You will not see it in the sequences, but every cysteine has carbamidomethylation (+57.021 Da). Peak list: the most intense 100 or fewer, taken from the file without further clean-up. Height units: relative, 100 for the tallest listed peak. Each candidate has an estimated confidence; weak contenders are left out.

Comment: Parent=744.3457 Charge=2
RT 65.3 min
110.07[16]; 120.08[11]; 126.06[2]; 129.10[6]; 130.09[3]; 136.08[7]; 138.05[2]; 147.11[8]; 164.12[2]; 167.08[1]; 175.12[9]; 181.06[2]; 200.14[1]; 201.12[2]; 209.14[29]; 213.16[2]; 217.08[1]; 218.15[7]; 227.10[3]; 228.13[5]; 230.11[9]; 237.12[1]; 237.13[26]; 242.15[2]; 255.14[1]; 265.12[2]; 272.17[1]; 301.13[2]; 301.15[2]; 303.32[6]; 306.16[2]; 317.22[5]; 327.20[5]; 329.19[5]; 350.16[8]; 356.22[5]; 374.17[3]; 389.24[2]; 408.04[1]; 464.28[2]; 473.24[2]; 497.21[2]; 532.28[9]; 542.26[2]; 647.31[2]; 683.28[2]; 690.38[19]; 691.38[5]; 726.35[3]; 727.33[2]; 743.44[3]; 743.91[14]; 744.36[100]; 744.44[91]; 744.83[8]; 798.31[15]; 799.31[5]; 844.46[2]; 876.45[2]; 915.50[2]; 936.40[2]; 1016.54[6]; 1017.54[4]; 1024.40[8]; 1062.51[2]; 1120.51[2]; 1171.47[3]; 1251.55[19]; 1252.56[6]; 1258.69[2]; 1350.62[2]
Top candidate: HVMEDADPEFVAK
Confidence: 99%
PTMs: none
Precursor mass error: +0.4 ppm
Backbone bonds with an ion: 11 of 12
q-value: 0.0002
Stretches of unproven order: P8-E9
Peak annotations: 110.07: immonium H, 120.08: immonium F, 129.10: y1-18, 130.09: y1-17, 147.11: y1, 200.14: y2-18, 201.12: y2-17, 209.14: a2, 218.15: y2, 227.10: internal-PE, 237.13: b2, 317.22: y3, 350.16: b3-18, 374.17: internal-PEF, 464.28: y4, 473.24: internal-PEFV, 497.21: b4, 683.28: b6, 690.38: y6, 691.38: y6 M+1, 798.31: b7, 799.31: b7 M+1, 876.45: y8, 1024.40: b9, 1120.51: y10, 1171.47: b10, 1251.55: y11, 1252.56: y11 M+1, 1350.62: y12

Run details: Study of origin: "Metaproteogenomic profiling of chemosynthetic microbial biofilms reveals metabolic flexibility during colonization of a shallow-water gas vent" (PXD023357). Conditions of this sample: organism: microbial mat metagenome (Epsilon- and Gammaproteobacteria); material: filamentous microbial biofilm; setting: shallow-water marine gas vent, about 3 m depth; extract: total protein, Laemmli buffer and urea, in-gel trypsin digest; method: label-free nanoLC-MS/MS, C18, Q Exactive HF, data-dependent acquisition. Enzymatic digestion was performed using trypsin.